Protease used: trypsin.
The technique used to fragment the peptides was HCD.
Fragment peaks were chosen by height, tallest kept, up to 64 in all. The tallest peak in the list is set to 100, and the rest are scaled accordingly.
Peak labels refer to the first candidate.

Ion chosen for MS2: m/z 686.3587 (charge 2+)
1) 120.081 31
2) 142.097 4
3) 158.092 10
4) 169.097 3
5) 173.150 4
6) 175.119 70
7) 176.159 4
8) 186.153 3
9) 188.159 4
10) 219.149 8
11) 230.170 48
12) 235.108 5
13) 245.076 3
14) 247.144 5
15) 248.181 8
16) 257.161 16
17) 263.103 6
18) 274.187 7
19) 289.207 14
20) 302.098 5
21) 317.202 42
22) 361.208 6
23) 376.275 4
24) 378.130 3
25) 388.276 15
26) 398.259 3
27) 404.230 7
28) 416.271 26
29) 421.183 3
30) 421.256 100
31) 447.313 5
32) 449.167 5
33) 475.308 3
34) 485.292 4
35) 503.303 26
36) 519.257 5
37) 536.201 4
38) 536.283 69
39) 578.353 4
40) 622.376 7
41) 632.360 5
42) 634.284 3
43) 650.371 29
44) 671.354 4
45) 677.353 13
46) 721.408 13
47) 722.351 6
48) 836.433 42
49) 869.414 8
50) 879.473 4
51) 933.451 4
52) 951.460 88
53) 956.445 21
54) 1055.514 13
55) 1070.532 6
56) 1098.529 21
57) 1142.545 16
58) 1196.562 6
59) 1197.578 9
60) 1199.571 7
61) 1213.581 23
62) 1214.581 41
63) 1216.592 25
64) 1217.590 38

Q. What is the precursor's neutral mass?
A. Neutral mass: 1370.703 Da; formula: (m/z − 1.00728) × 2.

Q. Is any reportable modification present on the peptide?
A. Yes; a TMT 6/10/11-plex tag on the N-terminus.

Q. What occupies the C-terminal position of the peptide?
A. That is arginine (R).

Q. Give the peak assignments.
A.
- immonium F, 120.081
- y1-NH3, 158.092
- y1, 175.119
- int FV-CO, 219.149
- whole tag, 230.170
- int SF, 235.108
- int FV, 247.144
- y2-NH3, 257.161
- int DF, 263.103
- y2, 274.187
- a1, 289.207
- int ADD, 302.098
- b1, 317.202
- int DDF, 378.130
- a2, 388.276
- b2-H2O, 398.259
- y3-NH3, 404.230
- b2, 416.271
- y3, 421.256
- int FADD, 449.167
- a3, 475.308
- b3-H2O, 485.292
- b3, 503.303
- y4-NH3, 519.257
- y4, 536.283
- a4, 622.376
- b4-H2O, 632.360
- y5-NH3, 634.284
- b4, 650.371
- p-H2O++, 677.353
- b5, 721.408
- y6, 722.351
- b6, 836.433
- y7, 869.414
- b7-H2O, 933.451
- b7, 951.460
- y8, 956.445
- y9, 1055.514
- a8, 1070.532
- b8, 1098.529

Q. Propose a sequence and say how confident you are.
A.
#1 [+229.1629]-SVSFADDFVR - confident, 99%

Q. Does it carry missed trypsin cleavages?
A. Missed cleavages: none.